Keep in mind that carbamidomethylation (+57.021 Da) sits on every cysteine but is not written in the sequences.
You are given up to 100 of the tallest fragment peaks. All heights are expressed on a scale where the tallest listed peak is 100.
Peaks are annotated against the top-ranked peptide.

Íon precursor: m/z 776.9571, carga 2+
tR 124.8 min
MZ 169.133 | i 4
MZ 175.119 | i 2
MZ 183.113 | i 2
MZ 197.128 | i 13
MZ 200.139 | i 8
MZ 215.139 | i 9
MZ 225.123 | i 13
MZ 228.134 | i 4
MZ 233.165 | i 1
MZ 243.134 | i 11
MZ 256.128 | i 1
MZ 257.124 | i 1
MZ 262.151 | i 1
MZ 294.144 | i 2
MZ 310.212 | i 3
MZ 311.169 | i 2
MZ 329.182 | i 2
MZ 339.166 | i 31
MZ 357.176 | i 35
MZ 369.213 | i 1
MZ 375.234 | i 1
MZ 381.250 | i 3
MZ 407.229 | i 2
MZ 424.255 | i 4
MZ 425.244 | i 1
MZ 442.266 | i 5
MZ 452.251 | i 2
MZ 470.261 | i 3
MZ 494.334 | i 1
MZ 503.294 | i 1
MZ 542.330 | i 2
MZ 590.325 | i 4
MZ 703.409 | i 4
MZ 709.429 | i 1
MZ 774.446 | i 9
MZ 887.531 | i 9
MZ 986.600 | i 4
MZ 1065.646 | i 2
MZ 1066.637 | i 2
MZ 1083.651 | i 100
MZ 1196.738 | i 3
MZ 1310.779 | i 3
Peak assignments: 175.119 y1 +R; 262.151 y2 +S; 375.234 y3 +L; 503.294 y4 +Q; 590.325 y5 +S; 703.409 y6 +L; 774.446 y7 +A; 887.531 y8 +I; 986.600 y9 +V; 1083.651 y10 +P; 542.330 y10++; 1196.738 y11 +I; 1310.779 y12 +N; 243.134 b2 +EL; 357.176 b3 +N; 470.261 b4 +I; 1065.646 y10-H2O; 225.123 b2-H2O; 339.166 b3-H2O; 452.251 b4-H2O; 215.139 a2; 329.182 a3; 442.266 a4; 169.133 internal-PV-CO; 197.128 internal-PV; 200.139 internal-LN-CO; 228.134 internal-LN; 310.212 internal-IPV; 381.250 internal-PVIA; 424.255 internal-NIPV; 494.334 internal-PVIAL
Rank 1: ELNIPVIALSQLSR [secure]
Chemical formula: C69H121N19O21; Calculated monoisotopic mass: 1551.8984 Da; Explained intensity: 95%; Bond coverage: 12 of 13; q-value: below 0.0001

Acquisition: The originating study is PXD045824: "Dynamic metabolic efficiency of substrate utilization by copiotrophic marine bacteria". The study's record names Alteromonas macleodii and Ruegeria pomeroyi DSS-3. Conditions of this sample: strain: DSS-3; material: cells; medium: glucose + acetate. enzyme=trypsin. Acquisition was done on Orbitrap Fusion.